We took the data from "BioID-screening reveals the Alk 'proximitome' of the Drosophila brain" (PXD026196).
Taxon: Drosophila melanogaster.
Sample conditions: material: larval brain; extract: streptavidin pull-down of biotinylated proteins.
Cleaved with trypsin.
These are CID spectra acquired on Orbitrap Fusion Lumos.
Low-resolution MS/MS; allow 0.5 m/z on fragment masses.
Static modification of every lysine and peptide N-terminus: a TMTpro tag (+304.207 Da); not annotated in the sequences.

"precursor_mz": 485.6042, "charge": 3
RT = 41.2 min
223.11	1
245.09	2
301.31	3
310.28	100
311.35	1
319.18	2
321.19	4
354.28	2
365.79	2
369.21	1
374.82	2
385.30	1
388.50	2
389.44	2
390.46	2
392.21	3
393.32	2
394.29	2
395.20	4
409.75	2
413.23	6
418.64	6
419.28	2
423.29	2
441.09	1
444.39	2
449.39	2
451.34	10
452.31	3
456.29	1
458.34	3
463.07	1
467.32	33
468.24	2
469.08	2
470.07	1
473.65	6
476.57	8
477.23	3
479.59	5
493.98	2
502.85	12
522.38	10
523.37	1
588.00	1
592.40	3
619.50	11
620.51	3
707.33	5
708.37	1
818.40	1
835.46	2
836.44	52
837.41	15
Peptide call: ATDDEPAK (0.99)
Monoisotopic mass: 1453.7910 Da
Precursor mass error: -0.1 ppm
Matched intensity: 77%
Bond coverage: 6 of 7
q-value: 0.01
Protein: Large ribosomal subunit protein uL22 (RpL17, Q9W3W8)
Measured neutral mass: 1453.791 Da
Peak labels: 310.28 [y3^2]; 409.75 [b5-H2O^2]; 418.64 [b5^2]; 423.29 [y5-H2O^2]; 451.34 [y1]; 452.31 [y1 isotope]; 458.34 [b6-H2O^2]; 467.32 [b6^2]; 477.23 [b2]; 502.85 [b7^2]; 522.38 [y2]; 523.37 [y2 isotope]; 592.40 [b3]; 619.50 [y3]; 620.51 [y3 isotope]; 707.33 [b4]; 708.37 [b4 isotope]; 836.44 [b5]; 837.41 [b5 isotope]